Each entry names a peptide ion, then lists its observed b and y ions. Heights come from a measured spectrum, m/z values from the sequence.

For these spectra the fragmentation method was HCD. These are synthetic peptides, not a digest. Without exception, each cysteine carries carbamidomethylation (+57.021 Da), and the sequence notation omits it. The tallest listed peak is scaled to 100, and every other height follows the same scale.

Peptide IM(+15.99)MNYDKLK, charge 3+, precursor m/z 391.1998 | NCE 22
147.113, 10 [y1] / 194.650, 3 [y3++] / 260.197, 8 [y2] / 261.127, 13 [b2] / 333.695, 5 [y5++] /
388.292, 10 [y3] / 390.716, 5 [y6++] / 392.167, 3 [b3] / 456.236, 40 [y7++] / 503.319, 13 [y4] /
506.210, 8 [b4] / 529.754, 100 [y8++] / 666.382, 10 [y5] / 780.425, 11 [y6] / 912.395, 2 [b7]

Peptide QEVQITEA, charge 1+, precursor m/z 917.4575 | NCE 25
258.108, 19 [b2] / 320.145, 10 [y3] / 357.177, 51 [b3] / 433.229, 10 [y4] / 485.235, 92 [b4] /
561.288, 35 [y5] / 598.320, 100 [b5] / 660.356, 10 [y6] / 699.367, 35 [b6] / 828.410, 36 [b7]

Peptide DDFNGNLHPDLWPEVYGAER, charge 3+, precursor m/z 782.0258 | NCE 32
175.119, 24 [y1] / 231.061, 16 [b2] / 375.199, 3 [y3] / 378.130, 3 [b3] / 432.220, 16 [y4] /
460.727, 24 [y8++] / 595.283, 32 [y5] / 694.352, 38 [y6] / 784.878, 4 [y13++] / 823.394, 25 [y7] /
913.380, 8 [b8] / 920.447, 100 [y8] / 926.952, 3 [y16++] / 983.974, 6 [y17++] / 1057.508, 2 [y18++] /
1106.526, 7 [y9] / 1125.460, 4 [b10] / 1219.611, 7 [y10] / 1238.544, 7 [b11] / 1334.638, 3 [y11] /
1424.623, 4 [b12] / 1431.690, 34 [y12] / 1568.749, 3 [y13]

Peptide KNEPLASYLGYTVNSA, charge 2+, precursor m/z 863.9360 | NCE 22
177.087, 13 [y2] / 291.130, 44 [y3] / 372.188, 19 [b3] / 390.198, 14 [y4] / 491.246, 28 [y5] /
653.362, 11 [b6] / 669.340, 21 [b12++] / 711.331, 23 [y7] / 718.875, 11 [b13++] / 740.394, 26 [b7] /
775.896, 50 [b14++] / 819.412, 100 [b15++] / 824.415, 23 [y8] / 903.457, 16 [b8] / 987.478, 15 [y9] /
1016.541, 47 [b9] / 1073.563, 15 [b10] / 1074.510, 12 [y10] / 1236.626, 35 [b11] / 1337.674, 26 [b12] /
1436.742, 38 [b13]

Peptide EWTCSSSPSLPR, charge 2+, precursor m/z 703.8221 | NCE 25
175.119, 4 [y1] / 272.172, 78 [y2] / 316.129, 31 [b2] / 385.256, 7 [y3] / 417.177, 10 [b3] /
472.288, 5 [y4] / 495.737, 13 [y9++] / 546.261, 36 [y10++] / 569.341, 100 [y5] / 577.208, 4 [b4] /
639.301, 5 [y11++] / 656.373, 47 [y6] / 664.240, 3 [b5] / 743.405, 58 [y7] / 751.272, 2 [b6] /
830.437, 81 [y8] / 838.304, 4 [b7] / 990.467, 61 [y9] / 1091.515, 77 [y10] / 1135.472, 4 [b10]

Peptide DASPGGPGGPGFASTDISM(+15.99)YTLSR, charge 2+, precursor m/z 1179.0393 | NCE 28
175.119, 3 [y1] / 262.151, 6 [y2] / 274.103, 1 [b3] / 375.235, 4 [y3] / 476.283, 6 [y4] /
485.199, 3 [b6] / 696.295, 6 [b9] / 786.381, 2 [y6] / 831.396, 5 [y15++] / 859.906, 3 [y16++] /
873.413, 11 [y7] / 936.943, 36 [y18++] / 965.454, 16 [y19++] / 986.498, 5 [y8] / 993.965, 3 [y20++] /
997.437, 3 [b12] / 1042.491, 100 [y21++] / 1068.474, 2 [b13] / 1086.007, 17 [y22++] / 1101.525, 3 [y9] /
1202.572, 4 [y10] / 1289.604, 8 [y11] / 1360.641, 7 [y12]

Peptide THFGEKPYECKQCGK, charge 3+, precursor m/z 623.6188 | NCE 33
147.113, 6 [y1] / 204.134, 6 [y2] / 239.114, 100 [b2] / 364.165, 19 [y3] / 386.182, 22 [b3] /
390.678, 4 [y6++] / 443.204, 4 [b4] / 480.732, 2 [b8++] / 492.223, 10 [y4] / 536.731, 3 [y8++] /
572.246, 6 [b5] / 585.258, 18 [y9++] / 620.318, 8 [y5] / 649.305, 13 [y10++] / 700.341, 4 [b6] /
742.337, 35 [y12++] / 780.349, 14 [y6] / 815.871, 95 [y13++] / 909.392, 12 [y7] / 1072.455, 9 [y8] /
1169.508, 61 [y9]